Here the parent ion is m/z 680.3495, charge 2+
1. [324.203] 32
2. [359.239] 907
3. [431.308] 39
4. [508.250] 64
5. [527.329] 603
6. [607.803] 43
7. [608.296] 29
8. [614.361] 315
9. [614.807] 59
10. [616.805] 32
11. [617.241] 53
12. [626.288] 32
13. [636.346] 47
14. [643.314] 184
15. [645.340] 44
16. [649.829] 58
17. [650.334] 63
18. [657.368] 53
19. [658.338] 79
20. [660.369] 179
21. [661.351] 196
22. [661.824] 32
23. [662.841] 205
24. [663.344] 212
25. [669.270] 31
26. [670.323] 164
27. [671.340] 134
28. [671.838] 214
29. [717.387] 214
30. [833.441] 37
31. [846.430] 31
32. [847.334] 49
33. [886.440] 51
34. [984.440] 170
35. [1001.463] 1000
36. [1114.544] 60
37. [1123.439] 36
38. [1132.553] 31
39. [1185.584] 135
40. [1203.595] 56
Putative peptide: RAGQTEGSVDLAR, 0.99
Mods: none | Formula: C54H94N20O21 | Calculated mass: 1358.6902 Da | Precursor error: -4.3 ppm | Bond coverage: 9 of 12 | Residues the ladder does not order: G3-T5, S8-V9
Labelled peaks:
359.239	y3
660.369	y6
717.387	y7
846.430	y8
1132.553	y11
1203.595	y12
643.314	b6
886.440	b9
1001.463	b10
1114.544	b11
1185.584	b12
626.288	b6-NH3
984.440	b10-NH3
671.340	parent-H2O^2+
671.838	parent-NH3^2+

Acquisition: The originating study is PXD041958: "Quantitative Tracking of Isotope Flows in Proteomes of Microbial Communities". Digestion of the proteins employed trypsin. Instrument used: LTQ Orbitrap Velos. Fragmentation used: CID.